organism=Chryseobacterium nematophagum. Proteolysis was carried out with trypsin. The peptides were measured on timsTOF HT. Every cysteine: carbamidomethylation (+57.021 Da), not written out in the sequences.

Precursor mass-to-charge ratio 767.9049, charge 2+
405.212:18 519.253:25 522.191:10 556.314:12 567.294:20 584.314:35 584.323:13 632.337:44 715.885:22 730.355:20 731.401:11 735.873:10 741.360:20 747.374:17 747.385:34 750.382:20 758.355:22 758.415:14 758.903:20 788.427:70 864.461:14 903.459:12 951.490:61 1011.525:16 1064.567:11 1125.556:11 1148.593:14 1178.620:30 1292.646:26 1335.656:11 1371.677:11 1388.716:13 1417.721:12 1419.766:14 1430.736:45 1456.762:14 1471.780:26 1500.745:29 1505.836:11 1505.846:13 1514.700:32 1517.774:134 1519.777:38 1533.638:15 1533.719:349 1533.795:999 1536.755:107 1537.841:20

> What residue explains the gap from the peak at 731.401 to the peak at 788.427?
The gap equals 57.026 and corresponds to glycine (G), which has a residue mass of 57.021.

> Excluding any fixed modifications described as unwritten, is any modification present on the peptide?
No.

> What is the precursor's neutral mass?
The m/z less the proton mass (1.00728), all multiplied by 2, is 1533.795 Da.

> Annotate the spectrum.
mz,ion
405.212,y4
519.253,y5
632.337,y6
731.401,y7
788.427,y8
951.490,y9
1064.567,y10
1178.620,y11
1292.646,y12
584.314,b5
747.374,b6
903.459,b8
1388.716,b13
567.294,b5-NH3
730.355,b6-NH3
1371.677,b13-NH3
758.903,p-H2O 2+

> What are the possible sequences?
1. NKNNLYGVLNSNGK - 0.99

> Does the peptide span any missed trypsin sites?
n = 1; after K2.

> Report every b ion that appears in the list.
b5, b6, b8 and b13.

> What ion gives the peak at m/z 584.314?
The ion observed at m/z 584.314 is b5. It represents the first 5 residues (NKNNL), charge 1+.

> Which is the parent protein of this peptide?
WG repeat-containing protein (D1631_03210, A0A3M7TBV8), residues 411 to 424 (other genes whose proteins hold it: 1).